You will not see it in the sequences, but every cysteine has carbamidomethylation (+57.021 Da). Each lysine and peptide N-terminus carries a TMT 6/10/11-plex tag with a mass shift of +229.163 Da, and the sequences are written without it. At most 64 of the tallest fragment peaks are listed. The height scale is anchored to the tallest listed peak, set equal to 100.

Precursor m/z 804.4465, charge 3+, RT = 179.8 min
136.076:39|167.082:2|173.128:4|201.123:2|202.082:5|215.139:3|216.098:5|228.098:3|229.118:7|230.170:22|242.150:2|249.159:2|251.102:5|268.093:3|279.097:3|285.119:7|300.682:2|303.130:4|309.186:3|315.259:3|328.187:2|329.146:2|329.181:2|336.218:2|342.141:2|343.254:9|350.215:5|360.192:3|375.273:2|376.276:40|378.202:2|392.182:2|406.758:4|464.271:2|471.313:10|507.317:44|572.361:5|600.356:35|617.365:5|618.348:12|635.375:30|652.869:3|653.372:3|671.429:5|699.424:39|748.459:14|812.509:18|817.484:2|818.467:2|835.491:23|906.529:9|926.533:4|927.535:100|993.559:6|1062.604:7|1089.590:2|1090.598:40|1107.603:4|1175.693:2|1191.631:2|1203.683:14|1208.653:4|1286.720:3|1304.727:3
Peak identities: 376.276 y1, 507.317 y2, 635.375 y3, 748.459 y4, 835.491 y5, 906.529 y6, 993.559 y7, 1107.603 y8, 1208.653 y9, 343.254 b1, 471.313 b2, 600.356 b3, 699.424 b4, 812.509 b5, 927.535 b6, 1090.598 b7, 1203.683 b8, 1304.727 b9, 617.365 y3-H2O, 618.348 y3-NH3, 817.484 y5-H2O, 818.467 y5-NH3, 1089.590 y8-H2O, 1191.631 y9-NH3, 1286.720 b9-H2O, 315.259 a1, 572.361 a3, 671.429 a4, 1062.604 a7, 1175.693 a8, 173.128 internal SL-CO, 201.123 internal SL, 202.082 internal NS, 215.139 internal LT, 216.098 internal TN, 229.118 internal EV, 242.150 internal LQ, 251.102 internal DY-CO, 279.097 internal DY, 285.119 internal TNS-H2O, 303.130 internal TNS, 328.187 internal VLD, 329.181 internal LTN, 360.192 internal YLT-H2O, 378.202 internal YLT, 392.182 internal LDY, 136.076 imm. Y, 230.170 intact tag
Best hit: LQEVLDYLTNSASLQMK
Assignment confidence: 0.99
Alternative assignments: none found
Modifications: only the fixed ones
Error: -0.3 ppm
Share of listed intensity explained: 94%
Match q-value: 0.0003
Protein: NEDD8-activating enzyme E1 catalytic subunit (UBA3, Q8TBC4)
Position in protein: 382-398
Protein's organism: Homo sapiens
Measured neutral mass: 2410.318 Da
Order not fixed by the main ion series: none

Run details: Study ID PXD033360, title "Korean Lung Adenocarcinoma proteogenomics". The origin of the sample is Homo sapiens. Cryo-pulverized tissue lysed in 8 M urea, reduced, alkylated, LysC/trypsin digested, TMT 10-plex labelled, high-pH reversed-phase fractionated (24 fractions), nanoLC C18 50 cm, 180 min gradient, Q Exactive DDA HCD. The enzyme used for digestion was trypsin. Note that the data were acquired on Q Exactive with HCD fragmentation.